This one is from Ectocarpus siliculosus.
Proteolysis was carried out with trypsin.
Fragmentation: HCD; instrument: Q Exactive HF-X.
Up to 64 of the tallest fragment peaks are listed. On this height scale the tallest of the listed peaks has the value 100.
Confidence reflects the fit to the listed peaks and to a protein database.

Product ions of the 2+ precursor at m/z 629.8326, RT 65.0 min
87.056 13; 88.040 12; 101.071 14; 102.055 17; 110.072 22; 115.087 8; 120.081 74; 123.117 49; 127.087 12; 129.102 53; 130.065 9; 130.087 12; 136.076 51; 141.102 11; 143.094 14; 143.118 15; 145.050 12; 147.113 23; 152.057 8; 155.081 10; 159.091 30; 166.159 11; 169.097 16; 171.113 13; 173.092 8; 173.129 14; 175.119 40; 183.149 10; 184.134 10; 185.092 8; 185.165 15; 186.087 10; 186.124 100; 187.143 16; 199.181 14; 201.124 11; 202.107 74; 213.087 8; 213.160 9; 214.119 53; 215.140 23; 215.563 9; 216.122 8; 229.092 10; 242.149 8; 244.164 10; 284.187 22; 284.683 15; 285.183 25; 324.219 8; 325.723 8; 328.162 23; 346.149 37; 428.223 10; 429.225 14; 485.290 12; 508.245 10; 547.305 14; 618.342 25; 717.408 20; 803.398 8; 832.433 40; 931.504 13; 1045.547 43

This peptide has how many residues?
It contains 12 residues.

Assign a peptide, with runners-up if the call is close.
NVNVDVAGMLAR (99%)

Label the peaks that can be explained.
87.056: a(1), 88.040: imm(D), 175.119: y(1), 186.124: a(2), 214.119: b(2), 328.162: b(3), 547.305: y(5), 618.342: y(6), 717.408: y(7), 832.433: y(8), 931.504: y(9), 1045.547: y(10)

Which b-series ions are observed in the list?
b2 and b3.

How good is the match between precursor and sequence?
The m/z should be 629.8323 in theory, so the error is +0.5 ppm.

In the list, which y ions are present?
y1, y5, y6, y7, y8, y9 and y10.

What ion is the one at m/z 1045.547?
The peak at m/z 1045.547 is assigned to y(10), which represents the last 10 residues (NVDVAGMLAR), charge 1+.